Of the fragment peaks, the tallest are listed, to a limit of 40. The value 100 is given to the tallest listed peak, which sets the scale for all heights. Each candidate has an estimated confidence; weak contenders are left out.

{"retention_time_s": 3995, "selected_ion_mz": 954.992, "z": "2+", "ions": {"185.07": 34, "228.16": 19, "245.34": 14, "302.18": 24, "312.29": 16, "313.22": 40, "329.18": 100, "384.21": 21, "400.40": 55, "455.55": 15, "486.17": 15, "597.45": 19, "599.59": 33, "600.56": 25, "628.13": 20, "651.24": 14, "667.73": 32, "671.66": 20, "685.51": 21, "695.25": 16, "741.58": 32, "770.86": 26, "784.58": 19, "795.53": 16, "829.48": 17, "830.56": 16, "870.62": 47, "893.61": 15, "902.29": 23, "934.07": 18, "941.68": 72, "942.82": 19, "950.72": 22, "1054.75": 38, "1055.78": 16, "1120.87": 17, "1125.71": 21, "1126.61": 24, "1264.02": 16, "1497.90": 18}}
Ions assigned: y(3) (329.18); y(10) (941.68); y(4) (400.40); y(9) (870.62); y(11) (1054.75); y(6) (599.59); y(8) (741.58); b(11)-H2O (950.72); a(8) (685.51); y(12) (1125.71); b(9) (784.58); y(10) isotope (942.82); y(16) (1497.90); y(3)-NH3 (312.29); y(11) isotope (1055.78); a(6) (455.55)
Proposed peptide: IAVGAADDAALAEAAAQAPGR
Estimated probability: 99%
Elemental formula: C80H133N25O29; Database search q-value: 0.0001; From protein: (5-formylfuran-3-yl)methyl phosphate synthase (KEC54_10430, A0AAX3WK93); Precursor neutral mass: 1907.969 Da

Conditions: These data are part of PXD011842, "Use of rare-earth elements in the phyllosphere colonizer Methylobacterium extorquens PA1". Taxon: Methylorubrum extorquens PA1. Proteins were cut into peptides with trypsin. The mass spectrometer used was Orbitrap Fusion, with HCD as the fragmentation method. Fragment masses are of low resolution, good to about 0.5 m/z.